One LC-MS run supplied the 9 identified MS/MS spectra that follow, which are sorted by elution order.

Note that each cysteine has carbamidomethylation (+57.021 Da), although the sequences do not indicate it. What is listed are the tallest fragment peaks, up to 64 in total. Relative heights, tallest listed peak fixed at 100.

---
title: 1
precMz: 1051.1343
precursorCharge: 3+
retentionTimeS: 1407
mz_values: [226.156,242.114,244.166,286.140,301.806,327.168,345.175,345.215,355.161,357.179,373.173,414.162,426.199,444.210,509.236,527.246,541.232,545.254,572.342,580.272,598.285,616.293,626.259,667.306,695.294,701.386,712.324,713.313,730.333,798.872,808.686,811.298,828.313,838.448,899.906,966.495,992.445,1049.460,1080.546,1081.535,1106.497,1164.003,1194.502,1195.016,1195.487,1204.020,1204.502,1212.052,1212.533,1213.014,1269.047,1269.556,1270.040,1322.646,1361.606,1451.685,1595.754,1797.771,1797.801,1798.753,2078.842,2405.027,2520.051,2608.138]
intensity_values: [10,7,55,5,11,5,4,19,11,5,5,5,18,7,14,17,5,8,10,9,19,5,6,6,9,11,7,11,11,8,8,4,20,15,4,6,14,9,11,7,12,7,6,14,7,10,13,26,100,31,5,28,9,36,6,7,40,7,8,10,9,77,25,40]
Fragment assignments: 244.17 is y2 +PK; 345.22 is y3 +T; 572.34 is y5 +NL; 701.39 is y6 +E; 838.45 is y7 +H; 966.50 is y8 +Q; 1080.55 is y9 +N; 1322.65 is y12 +GGQ; 1451.69 is y13 +E; 1595.75 is y15 +GS; 1797.80 is y17 +SD; 1269.05 is y24++; 2608.14 is y25 +A; 226.16 is y2-H2O; 2405.03 is y23-H2O; 2520.05 is y24-NH3; 242.11 is b3-H2O; 414.16 is b5-NH3; 527.25 is b6-NH3; 598.29 is b7-NH3; 712.32 is b8-NH3; 357.18 is int. ENL; 626.26 is int. PDNNGQ
Peptide candidates:
  ATSNGLANPDNNGQSDGSEGGQNQHENLTPK, fairly high
Mods: none
Formula: C124H195N43O54
Calculated mass: 3150.3835 Da
Species: Sordaria macrospora
Order taken from the database: A1-L6, N8-Q14, S15-D16, G17-S18, G20-Q22, N27-L28, P30-K31

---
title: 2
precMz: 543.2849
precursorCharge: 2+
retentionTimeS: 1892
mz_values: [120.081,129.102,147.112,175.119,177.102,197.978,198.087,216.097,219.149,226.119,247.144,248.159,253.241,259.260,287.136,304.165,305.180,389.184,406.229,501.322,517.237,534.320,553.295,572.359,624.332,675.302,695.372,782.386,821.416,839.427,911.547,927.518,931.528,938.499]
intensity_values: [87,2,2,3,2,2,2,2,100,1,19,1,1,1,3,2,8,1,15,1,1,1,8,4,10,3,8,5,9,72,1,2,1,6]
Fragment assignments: 147.11 is y1 +K; 248.16 is y2 +T; 305.18 is y3 +G; 406.23 is y4 +T; 553.30 is y5 +F; 624.33 is y6 +A; 695.37 is y7 +A; 839.43 is y9 +GS; 938.50 is y10 +V; 247.14 is b2 +FV; 304.17 is b3 +G; 129.10 is y1-H2O; 821.42 is y9-H2O; 219.15 is a2; 198.09 is int. GSA-H2O; 216.10 is int. GSA; 287.14 is int. GSAA; 120.08 is immonium F
Peptide candidates:
  FVGSAAFTGTK, high
Mods: none
Formula: C50H76N12O15
Calculated mass: 1084.5553 Da
Species: Sordaria macrospora
Order taken from the database: none

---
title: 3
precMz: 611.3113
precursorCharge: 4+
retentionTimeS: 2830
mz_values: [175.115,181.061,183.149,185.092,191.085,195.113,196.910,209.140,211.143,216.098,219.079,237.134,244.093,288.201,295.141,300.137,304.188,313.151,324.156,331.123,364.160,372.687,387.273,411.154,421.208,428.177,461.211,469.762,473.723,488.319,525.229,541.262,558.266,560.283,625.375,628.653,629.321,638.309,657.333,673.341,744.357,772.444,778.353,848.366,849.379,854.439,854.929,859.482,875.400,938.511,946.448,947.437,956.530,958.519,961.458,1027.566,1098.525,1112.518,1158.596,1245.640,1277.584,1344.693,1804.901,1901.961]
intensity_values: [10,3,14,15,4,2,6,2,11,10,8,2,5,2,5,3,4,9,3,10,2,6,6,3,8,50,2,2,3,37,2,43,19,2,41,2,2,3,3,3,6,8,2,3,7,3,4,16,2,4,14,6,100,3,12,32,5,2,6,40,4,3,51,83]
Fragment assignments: 288.20 is y2 +LR; 387.27 is y3 +V; 488.32 is y4 +T; 625.38 is y5 +H; 772.44 is y6 +F; 859.48 is y7 +S; 956.53 is y8 +P; 1027.57 is y9 +A; 1158.60 is y10 +M; 1245.64 is y11 +S; 1344.69 is y12 +V; 854.44 is y15++ +PEH; 1804.90 is y16 +P; 1901.96 is y17 +P; 211.14 is b2 +LP; 541.26 is b5 +SQD; 638.31 is b6 +P; 961.46 is b9 +PPE; 1098.53 is b10 +H; 304.19 is y5-H2O++; 938.51 is y8-H2O; 469.76 is y8-H2O++; 183.15 is a2; 185.09 is int. PS; 191.09 is int. SM-CO; 195.11 is int. PP; 209.14 is int. HV-CO; 216.10 is int. SQ; 219.08 is int. SM; 237.13 is int. HV; 244.09 is int. QD; 295.14 is int. PSQ-H2O; 300.14 is int. MAP; 313.15 is int. PSQ; 324.16 is int. PPE; 331.12 is int. SQD; 364.16 is int. PEH; 421.21 is int. PPPE; 428.18 is int. PSQD; 461.21 is int. PPEH; 525.23 is int. PSQDP; 558.27 is int. PPPEH; 560.28 is int. PPEHV; 657.33 is int. PPPEHV
Peptide candidates:
  LPSQDPPPEHVSMAPSFHTVLR, high
Mods: none
Formula: C109H168N30O32S
Calculated mass: 2441.2162 Da
Species: Sordaria macrospora
Order taken from the database: L1-P2, S3-D5, P8-E9, L21-R22

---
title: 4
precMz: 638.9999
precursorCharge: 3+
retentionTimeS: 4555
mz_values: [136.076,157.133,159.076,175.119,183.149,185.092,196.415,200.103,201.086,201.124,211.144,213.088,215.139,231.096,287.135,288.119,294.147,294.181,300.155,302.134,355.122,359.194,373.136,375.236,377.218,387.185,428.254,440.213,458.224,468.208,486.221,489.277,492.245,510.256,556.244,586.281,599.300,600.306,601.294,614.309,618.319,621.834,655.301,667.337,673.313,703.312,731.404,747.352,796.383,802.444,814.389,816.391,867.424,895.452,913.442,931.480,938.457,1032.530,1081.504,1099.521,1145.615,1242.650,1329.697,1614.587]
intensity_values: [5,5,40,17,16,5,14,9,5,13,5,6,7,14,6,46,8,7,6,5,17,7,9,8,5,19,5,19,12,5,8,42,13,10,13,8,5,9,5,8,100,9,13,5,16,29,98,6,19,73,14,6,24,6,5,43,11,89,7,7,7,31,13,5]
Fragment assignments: 175.12 is y1 +R; 375.24 is y3 +SL; 489.28 is y4 +N; 618.32 is y5 +E; 731.40 is y6 +I; 802.44 is y7 +A; 931.48 is y8 +E; 1032.53 is y9 +T; 1145.62 is y10 +I; 621.83 is y11++ +P; 1329.70 is y12 +S; 159.08 is b2 +SA; 288.12 is b3 +E; 387.19 is b4 +V; 458.22 is b5 +A; 586.28 is b6 +Q; 673.31 is b7 +S; 600.31 is y5-H2O; 601.29 is y5-NH3; 440.21 is b5-H2O; 655.30 is b7-H2O; 359.19 is a4; 183.15 is int. PI-CO; 185.09 is int. SP; 200.10 is int. AQ; 201.09 is int. AE; 201.12 is int. SL; 211.14 is int. PI; 213.09 is int. TE-H2O; 215.14 is int. IT; 231.10 is int. TE; 287.14 is int. AQS; 300.16 is int. AEV; 302.13 is int. TEA
Peptide candidates:
  SAEVAQSPITEAIENSLR, high
Mods: none
Formula: C80H135N23O31
Calculated mass: 1913.9694 Da
Species: Sordaria macrospora
Order taken from the database: S1-A2, S16-L17

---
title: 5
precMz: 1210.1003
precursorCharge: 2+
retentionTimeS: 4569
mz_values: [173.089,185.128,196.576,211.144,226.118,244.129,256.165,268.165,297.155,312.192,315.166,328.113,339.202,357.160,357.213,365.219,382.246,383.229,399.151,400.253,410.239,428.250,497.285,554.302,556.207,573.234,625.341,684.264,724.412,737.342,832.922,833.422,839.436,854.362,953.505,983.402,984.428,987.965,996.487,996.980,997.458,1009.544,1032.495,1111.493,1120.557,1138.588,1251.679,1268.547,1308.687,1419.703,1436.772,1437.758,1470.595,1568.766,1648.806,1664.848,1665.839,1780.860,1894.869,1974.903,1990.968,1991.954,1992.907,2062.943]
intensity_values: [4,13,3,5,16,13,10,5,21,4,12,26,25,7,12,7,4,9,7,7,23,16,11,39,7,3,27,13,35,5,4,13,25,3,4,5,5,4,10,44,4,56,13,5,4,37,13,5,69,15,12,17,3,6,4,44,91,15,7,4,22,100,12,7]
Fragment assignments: 244.13 is y2 +PQ; 497.29 is y4 +PR; 554.30 is y5 +G; 625.34 is y6 +A; 724.41 is y7 +V; 839.44 is y8 +D; 1009.54 is y10 +GL; 1138.59 is y11 +E; 1251.68 is y12 +L; 1308.69 is y13 +G; 1664.85 is y16 +PMQ; 832.92 is y16++; 1894.87 is y18 +DD; 1991.95 is y19 +P; 996.49 is y19++; 185.13 is b2 +LA; 256.17 is b3 +A; 357.21 is b4 +T; 428.25 is b5 +A; 1111.49 is b11; 226.12 is y2-H2O; 1120.56 is y11-H2O; 1419.70 is y14-NH3; 1974.90 is y19-NH3; 987.97 is y19-NH3++; 339.20 is b4-H2O; 410.24 is b5-H2O; 737.34 is b8-H2O; 400.25 is a5; 315.17 is int. AATA; 328.11 is int. PDD; 357.16 is int. PMQ; 399.15 is int. APDD; 556.21 is int. PDDPM; 684.26 is int. PDDPMQ
Peptide candidates:
  LAATAPDDPMQGLEGLDVAGPRPQ, high
Mods: none
Formula: C103H167N29O36S
Calculated mass: 2418.1849 Da
Species: Sordaria macrospora
Order taken from the database: L1-A2, P9-Q11, G15-L16, P21-R22, P23-Q24

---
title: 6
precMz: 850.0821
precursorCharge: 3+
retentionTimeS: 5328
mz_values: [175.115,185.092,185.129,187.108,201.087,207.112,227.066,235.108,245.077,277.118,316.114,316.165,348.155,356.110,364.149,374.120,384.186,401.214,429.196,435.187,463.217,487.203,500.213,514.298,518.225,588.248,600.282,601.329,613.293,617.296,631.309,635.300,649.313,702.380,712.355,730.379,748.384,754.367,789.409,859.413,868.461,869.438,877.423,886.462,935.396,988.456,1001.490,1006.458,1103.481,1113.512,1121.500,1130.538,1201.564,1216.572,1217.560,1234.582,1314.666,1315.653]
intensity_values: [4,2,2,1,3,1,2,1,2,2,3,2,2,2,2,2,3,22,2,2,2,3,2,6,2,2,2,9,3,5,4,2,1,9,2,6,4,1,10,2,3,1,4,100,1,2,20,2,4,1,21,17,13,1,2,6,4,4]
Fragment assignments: 401.21 is y3 +PER; 514.30 is y4 +L; 601.33 is y5 +S; 702.38 is y6 +T; 789.41 is y7 +S; 886.46 is y8 +P; 1001.49 is y9 +D; 1130.54 is y10 +E; 1201.56 is y11 +A; 1314.67 is y12 +L; 187.11 is b2 +VS; 463.22 is b4 +FE; 635.30 is b6 +AT; 748.38 is b7 +L; 877.42 is b8 +E; 1006.46 is b9 +E; 1121.50 is b10 +D; 1234.58 is b11 +I; 384.19 is y3-NH3; 868.46 is y8-H2O; 869.44 is y8-NH3; 1113.51 is y10-NH3; 649.31 is y12-NH3++; 316.17 is b3-H2O; 617.30 is b6-H2O; 730.38 is b7-H2O; 859.41 is b8-H2O; 988.46 is b9-H2O; 1103.48 is b10-H2O; 1216.57 is b11-H2O; 185.09 is int. PS; 185.13 is int. LA; 201.09 is int. EA; 207.11 is int. SF-CO; 227.07 is int. ED-H2O; 235.11 is int. SF; 245.08 is int. ED; 277.12 is int. FE; 316.11 is int. AED; 348.16 is int. FEA; 356.11 is int. EED-H2O; 364.15 is int. SFE; 374.12 is int. EED; 429.20 is int. LAED; 435.19 is int. SFEA; 487.20 is int. LEED
Peptide candidates:
  VSFEATLEEDILAEDPSTSLPER, high
Mods: none
Formula: C110H174N26O43
Calculated mass: 2547.2228 Da
Species: Sordaria macrospora
Order taken from the database: V1-S2, F3-E4, A5-T6, P21-R23

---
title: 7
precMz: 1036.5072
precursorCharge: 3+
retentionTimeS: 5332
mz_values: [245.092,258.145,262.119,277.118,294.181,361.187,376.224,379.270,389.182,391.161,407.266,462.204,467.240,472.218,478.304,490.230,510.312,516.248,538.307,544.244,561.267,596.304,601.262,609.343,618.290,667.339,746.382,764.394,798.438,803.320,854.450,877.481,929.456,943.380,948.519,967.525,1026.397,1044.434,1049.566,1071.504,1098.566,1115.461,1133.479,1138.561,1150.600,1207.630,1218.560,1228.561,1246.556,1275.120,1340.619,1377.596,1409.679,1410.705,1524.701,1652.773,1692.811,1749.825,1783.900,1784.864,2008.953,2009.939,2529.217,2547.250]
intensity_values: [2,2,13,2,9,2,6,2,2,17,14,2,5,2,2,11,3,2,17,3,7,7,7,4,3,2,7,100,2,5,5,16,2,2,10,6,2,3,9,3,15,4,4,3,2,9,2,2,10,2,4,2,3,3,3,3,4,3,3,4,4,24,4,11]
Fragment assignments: 376.22 is y3 +TQK; 596.30 is y5 +GY; 667.34 is y6 +A; 764.39 is y7 +P; 877.48 is y8 +I; 948.52 is y9 +A; 1049.57 is y10 +T; 1150.60 is y11 +T; 1207.63 is y12 +G; 1409.68 is y14 +SD; 1524.70 is y15 +D; 1692.81 is y17 +PA; 1749.83 is y18 +G; 2009.94 is y20 +PY; 2547.25 is y25; 262.12 is b2 +NF; 391.16 is b3 +E; 490.23 is b4 +V; 561.27 is b5 +A; 854.45 is b8 +PPV; 967.53 is b9 +L; 1098.57 is b10 +M; 258.15 is y2-NH3; 746.38 is y7-H2O; 2529.22 is y25-H2O; 245.09 is b2-NH3; 472.22 is b4-H2O; 544.24 is b5-NH3; 277.12 is int. FE; 294.18 is int. PPV; 389.18 is int. YGPA; 407.27 is int. PPVL; 538.31 is int. PPVLM; 601.26 is int. PYGPAD; 618.29 is int. PAGYTQ
Peptide candidates:
  NFEVAPPVLMPYGPADSDGTTAIPAGYTQK, high
Mods: none
Formula: C140H211N33O45S
Calculated mass: 3106.4958 Da
Species: Sordaria macrospora
Order taken from the database: N1-F2, P6-V8, P11-Y12, P14-A15, S17-D18, G26-Y27, T28-K30

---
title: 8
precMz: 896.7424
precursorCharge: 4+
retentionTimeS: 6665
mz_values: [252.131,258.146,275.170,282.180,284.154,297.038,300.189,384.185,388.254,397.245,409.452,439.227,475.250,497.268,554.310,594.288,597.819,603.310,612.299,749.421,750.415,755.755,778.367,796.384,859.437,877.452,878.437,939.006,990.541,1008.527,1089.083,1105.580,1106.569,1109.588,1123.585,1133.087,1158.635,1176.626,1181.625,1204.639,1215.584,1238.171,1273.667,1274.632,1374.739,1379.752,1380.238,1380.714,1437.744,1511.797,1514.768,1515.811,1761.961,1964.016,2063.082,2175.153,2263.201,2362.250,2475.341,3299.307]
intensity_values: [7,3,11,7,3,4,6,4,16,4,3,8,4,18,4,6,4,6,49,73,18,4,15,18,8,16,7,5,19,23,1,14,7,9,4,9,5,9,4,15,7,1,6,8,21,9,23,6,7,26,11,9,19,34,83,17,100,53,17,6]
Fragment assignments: 275.17 is y2 +QK; 388.25 is y3 +L; 749.42 is y6 +PTY; 990.54 is y8 +LQ; 1105.58 is y9 +D; 1204.64 is y10 +V; 1374.74 is y12 +GL; 1511.80 is y13 +H; 1761.96 is y15 +LH; 939.01 is y16++ +D; 1964.02 is y17 +S; 2063.08 is y18 +V; 2263.20 is y20 +SL; 2362.25 is y21 +V; 1181.63 is y21++; 2475.34 is y22 +L; 1238.17 is y22++; 1379.75 is y25++ +PSV; 1109.59 is b11; 258.15 is y2-NH3; 1123.59 is y20-NH3++; 282.18 is int. SVL-H2O; 300.19 is int. SVL; 384.19 is int. PTAN; 397.25 is int. PSVL; 475.25 is int. PTYL; 497.27 is int. PTANL; 603.31 is int. PTYLQ; 612.30 is int. PTANLD
Peptide candidates:
  ITPTANLDPSVLVSLVSDLHHGLVDLQPTYLQK, fairly high
Mods: none
Formula: C162H263N41O50
Calculated mass: 3582.9297 Da
Species: Sordaria macrospora
Order taken from the database: I1-D8, P9-V11, S14-L15, L19-H20, G22-L23, L26-Q27, P28-Y30, Q32-K33

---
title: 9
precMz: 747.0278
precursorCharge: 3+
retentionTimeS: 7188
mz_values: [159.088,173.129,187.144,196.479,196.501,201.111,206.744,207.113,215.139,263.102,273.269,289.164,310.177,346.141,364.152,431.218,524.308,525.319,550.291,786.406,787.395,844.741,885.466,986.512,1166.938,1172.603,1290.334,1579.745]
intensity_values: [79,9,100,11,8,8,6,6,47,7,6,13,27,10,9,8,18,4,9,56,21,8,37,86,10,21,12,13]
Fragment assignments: 310.18 is y2 +YK; 524.31 is y4 +TI; 786.41 is y6 +FD; 885.47 is y7 +V; 986.51 is y8 +T; 1172.60 is y9 +W; 215.14 is b2 +TL; 431.22 is b4 +TD; 187.14 is a2; 263.10 is int. DF; 346.14 is int. TDF-H2O; 364.15 is int. TDF
Peptide candidates:
  TLTDFSECIWTVFDTIYK, fairly high
Mods: only the fixed ones
Formula: C104H151N21O32S
Calculated mass: 2238.0555 Da
Species: Sordaria macrospora
Order taken from the database: T1-L2, T3-D4, F5-I9, F13-D14, T15-I16, Y17-K18

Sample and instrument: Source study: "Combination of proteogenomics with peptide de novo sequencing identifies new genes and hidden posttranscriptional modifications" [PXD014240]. In terms of species, the sample is from Sordaria macrospora. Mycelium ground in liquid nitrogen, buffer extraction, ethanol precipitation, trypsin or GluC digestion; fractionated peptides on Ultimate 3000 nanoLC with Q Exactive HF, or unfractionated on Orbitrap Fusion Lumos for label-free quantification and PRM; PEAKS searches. Protease used: trypsin.